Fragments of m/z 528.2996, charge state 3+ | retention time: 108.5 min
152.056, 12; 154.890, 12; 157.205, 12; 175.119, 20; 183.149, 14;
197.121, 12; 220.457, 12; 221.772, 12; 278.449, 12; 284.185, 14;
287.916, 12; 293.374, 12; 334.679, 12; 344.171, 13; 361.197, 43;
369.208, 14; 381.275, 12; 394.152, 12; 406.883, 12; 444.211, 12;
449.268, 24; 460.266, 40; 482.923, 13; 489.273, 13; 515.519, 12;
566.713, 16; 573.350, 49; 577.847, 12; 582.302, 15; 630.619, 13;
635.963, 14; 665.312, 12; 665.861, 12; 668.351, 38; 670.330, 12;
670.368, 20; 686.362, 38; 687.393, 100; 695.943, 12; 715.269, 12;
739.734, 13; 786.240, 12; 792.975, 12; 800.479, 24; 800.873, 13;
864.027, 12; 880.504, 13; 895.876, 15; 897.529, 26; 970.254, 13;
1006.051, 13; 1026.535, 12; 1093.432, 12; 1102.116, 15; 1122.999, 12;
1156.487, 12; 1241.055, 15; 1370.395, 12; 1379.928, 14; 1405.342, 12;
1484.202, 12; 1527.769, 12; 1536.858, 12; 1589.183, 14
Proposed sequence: KAVWNSPLNLVWR (prob. 99%)
Mods: none
Chemical formula: C75H115N21O17
Calculated mass: 1581.8780 Da
Precursor error: -0.6 ppm
Intensity explained: 43%
Bond coverage: 7 of 12
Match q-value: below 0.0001
Protein match: Uncharacterized protein (CHLRE_03g204500v5, A0A2K3DZ68)
Residues: 672-684
Organism: Chlamydomonas reinhardtii
Measured neutral mass: 1581.877 Da
Residues whose order the peaks leave open: K1-S6
Assigned peaks: 175.119 y1; 361.197 y2; 460.266 y3; 573.350 y4; 687.393 y5; 800.479 y6; 897.529 y7; 449.268 y7(2+); 686.362 b6; 344.171 y2-NH3; 670.368 y5-NH3; 880.504 y7-NH3; 582.302 b5-NH3; 668.351 b6-H2O; 334.679 b6-H2O(2+)

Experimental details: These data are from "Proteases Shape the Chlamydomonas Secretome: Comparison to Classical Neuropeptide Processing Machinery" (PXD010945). Material from Chlamydomonas reinhardtii was analysed. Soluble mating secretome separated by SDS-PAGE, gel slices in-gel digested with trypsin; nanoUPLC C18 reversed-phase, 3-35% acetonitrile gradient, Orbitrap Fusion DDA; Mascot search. Enzymatic digestion was performed using trypsin. Instrument | Orbitrap Fusion.